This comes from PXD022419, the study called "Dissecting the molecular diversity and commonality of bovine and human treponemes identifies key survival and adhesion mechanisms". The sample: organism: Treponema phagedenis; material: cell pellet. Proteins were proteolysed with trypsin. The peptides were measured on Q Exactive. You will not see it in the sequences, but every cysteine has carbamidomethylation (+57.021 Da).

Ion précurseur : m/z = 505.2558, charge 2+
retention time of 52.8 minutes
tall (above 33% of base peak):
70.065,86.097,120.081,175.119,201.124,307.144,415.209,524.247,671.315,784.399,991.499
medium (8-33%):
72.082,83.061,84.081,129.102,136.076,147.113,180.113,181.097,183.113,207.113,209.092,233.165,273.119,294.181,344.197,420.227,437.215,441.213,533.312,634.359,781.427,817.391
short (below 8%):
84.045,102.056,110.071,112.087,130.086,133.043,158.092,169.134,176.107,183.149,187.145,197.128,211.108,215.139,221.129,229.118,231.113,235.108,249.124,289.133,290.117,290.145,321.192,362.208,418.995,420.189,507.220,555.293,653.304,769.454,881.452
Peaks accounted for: 175.12 (y1 +R), 290.15 (y2 +D), 437.22 (y3 +F), 524.25 (y4 +S), 671.32 (y5 +F), 784.40 (y6 +L), 881.45 (y7 +P), 158.09 (y1-NH3), 273.12 (y2-NH3), 420.19 (y3-NH3), 507.22 (y4-NH3), 653.30 (y5-H2O), 209.09 (b2-NH3), 321.19 (b3-H2O), 555.29 (b5-H2O), 817.39 (b7-H2O), 207.11 (int FS-CO), 235.11 (int FS), 70.07 (imm(P)), 84.05 (imm(Q-NH3)), 86.10 (imm(L/I)), 112.09 (imm(R-NH3)), 120.08 (imm(F))
Call: QPLFSFDR, probability 90%
Calculated monoisotopic mass: 1008.5029 Da
Precursor error: -5.8 ppm
Share of listed intensity explained: 51%
Cleavages seen: 7 of 7
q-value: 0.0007
Measured neutral mass: 1008.497 Da
Order not shown by the fragments: none